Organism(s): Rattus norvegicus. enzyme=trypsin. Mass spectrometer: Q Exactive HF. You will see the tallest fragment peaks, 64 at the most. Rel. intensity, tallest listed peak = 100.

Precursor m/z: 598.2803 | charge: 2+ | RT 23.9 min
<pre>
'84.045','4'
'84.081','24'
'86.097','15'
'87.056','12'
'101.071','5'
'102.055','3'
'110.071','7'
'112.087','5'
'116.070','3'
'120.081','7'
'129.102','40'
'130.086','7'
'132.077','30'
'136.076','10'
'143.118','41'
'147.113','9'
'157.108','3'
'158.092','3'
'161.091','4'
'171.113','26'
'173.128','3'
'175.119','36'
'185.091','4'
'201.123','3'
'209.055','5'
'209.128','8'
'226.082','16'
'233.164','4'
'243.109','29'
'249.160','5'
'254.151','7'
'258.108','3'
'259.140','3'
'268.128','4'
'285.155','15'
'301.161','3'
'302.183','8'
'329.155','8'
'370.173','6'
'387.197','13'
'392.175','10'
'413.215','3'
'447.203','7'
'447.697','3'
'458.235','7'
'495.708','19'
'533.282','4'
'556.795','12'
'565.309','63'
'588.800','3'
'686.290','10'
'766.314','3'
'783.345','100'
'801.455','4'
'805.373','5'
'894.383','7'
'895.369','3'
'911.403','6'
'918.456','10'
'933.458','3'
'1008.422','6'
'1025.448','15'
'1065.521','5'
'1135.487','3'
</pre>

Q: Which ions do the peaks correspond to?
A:
m/z 175.119: y1 +R
m/z 387.197: y3 +PD
m/z 458.235: y4 +A
m/z 686.290: y5 +C[Nethylmaleimide]
m/z 783.345: y6 +P
m/z 392.175: y6^2
m/z 911.403: y7 +Q
m/z 1025.448: y8 +N
m/z 171.113: b2 +AV
m/z 285.155: b3 +N
m/z 413.215: b4 +Q
m/z 157.108: y1-H2O
m/z 158.092: y1-NH3
m/z 370.173: y3-NH3
m/z 766.314: y6-NH3
m/z 894.383: y7-NH3
m/z 447.203: y7-H2O^2
m/z 1008.422: y8-NH3
m/z 268.128: b3-NH3
m/z 143.118: a2
m/z 243.109: internal NQ
m/z 84.045: Imm-Q-NH3
m/z 87.056: Imm-N
m/z 101.071: Imm-Q
m/z 112.087: Imm-R-NH3

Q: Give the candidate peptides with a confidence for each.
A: AVNQPC[Nethylmaleimide]APDR
Match confidence: very high

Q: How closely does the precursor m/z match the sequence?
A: Taking 598.2799 as the calculated m/z, the error equals +0.7 ppm.